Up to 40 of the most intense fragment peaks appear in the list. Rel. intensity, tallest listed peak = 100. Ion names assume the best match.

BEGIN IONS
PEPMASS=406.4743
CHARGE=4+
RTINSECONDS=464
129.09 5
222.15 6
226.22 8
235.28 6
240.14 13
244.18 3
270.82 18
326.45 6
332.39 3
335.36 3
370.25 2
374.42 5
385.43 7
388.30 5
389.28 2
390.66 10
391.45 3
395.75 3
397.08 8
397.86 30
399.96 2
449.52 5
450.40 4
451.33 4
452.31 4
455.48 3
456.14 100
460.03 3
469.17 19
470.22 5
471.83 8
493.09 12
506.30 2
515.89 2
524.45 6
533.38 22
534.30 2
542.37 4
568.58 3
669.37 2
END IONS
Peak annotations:
y2 244.18
y4 469.17
y5 2+ 270.82
y6 669.37
y7 2+ 399.96
y9 2+ 506.30
y12 3+ 456.14
b9 2+ 542.37
y7-H2O 2+ 390.66
b2-H2O 240.14
b9-H2O 2+ 533.38
y4 13C 470.22
Rank 1: EKPKENVEEAPKPK
ID confidence: 99%
Formula: C71H119N19O24 | Calculated monoisotopic mass: 1621.8675 Da | Backbone bonds with an ion: 7 of 13 | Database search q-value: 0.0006

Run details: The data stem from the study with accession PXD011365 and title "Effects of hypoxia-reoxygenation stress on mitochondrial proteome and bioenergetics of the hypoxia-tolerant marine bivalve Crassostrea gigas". The material is from Magallana gigas. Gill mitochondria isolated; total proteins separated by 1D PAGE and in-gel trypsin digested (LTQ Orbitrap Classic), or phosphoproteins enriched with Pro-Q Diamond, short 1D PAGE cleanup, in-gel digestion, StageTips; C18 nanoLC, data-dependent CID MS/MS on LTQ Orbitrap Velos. Sample details: material: gill mitochondria; extract: phosphoprotein-enriched mitochondrial proteins. The peptides result from digestion with trypsin. Ion dissociation was performed by CID. The fragment scans are low resolution (about ±0.5 m/z).